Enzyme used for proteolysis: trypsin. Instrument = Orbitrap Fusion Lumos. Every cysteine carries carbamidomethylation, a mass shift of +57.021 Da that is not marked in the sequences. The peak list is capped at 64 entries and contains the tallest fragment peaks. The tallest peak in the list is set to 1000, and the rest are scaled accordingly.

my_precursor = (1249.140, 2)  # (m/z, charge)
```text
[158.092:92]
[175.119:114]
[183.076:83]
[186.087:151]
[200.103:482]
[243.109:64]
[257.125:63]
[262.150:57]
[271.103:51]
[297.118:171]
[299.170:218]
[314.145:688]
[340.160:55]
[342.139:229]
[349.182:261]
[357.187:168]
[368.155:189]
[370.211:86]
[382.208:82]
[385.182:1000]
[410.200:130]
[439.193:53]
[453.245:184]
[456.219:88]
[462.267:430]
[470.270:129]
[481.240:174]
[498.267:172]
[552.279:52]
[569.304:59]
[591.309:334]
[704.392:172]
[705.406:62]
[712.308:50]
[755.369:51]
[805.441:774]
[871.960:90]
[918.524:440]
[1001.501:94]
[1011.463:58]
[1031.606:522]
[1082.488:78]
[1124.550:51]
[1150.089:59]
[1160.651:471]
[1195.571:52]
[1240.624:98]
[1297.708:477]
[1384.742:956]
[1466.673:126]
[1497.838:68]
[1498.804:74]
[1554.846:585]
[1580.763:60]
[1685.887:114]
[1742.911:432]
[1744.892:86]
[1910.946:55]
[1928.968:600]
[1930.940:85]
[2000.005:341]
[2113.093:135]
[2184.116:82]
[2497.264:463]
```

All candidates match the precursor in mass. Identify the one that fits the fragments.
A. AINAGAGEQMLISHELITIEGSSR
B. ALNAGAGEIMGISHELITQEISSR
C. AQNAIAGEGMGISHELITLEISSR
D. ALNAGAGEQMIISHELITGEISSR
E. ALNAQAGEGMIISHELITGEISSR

(C)
b and y ions matched in the spectrum: 9 for A, 9 for B, 28 for C, 11 for D and 16 for E.

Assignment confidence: confident
Fragment ions: 385.18: b4 | 1384.74: y12 | 805.44: y7 | 314.15: b3 | 1928.97: y18 | 1554.85: y14 | 1031.61: y9 | 200.10: b2 | 1297.71: y11 | 1160.65: y10 | 2497.26: parent | 918.52: y8 | 1742.91: y16 | 462.27: y4 | 2000.01: y19 | 591.31: y5 | 349.18: y3 | 299.17: int NAI | 368.16: b4-NH3 | 481.24: b5-NH3 | 498.27: b5 | 704.39: y6 | 297.12: b3-NH3 | 357.19: a4 | 186.09: int NA | 2113.09: y20 | 470.27: a5 | 1466.67: b15 | 1685.89: y15 | 175.12: y1 | 1240.62: parent-NH3(2+) | 158.09: y1-NH3 | 871.96: y16(2+) | 370.21: int NAIA | 183.08: b2-NH3 | 2184.12: y21 | 1497.84: y13 | 243.11: int QN | 569.30: b6 | 262.15: y2 | 1910.95: y18-H2O | 552.28: b6-NH3 | 755.37: b8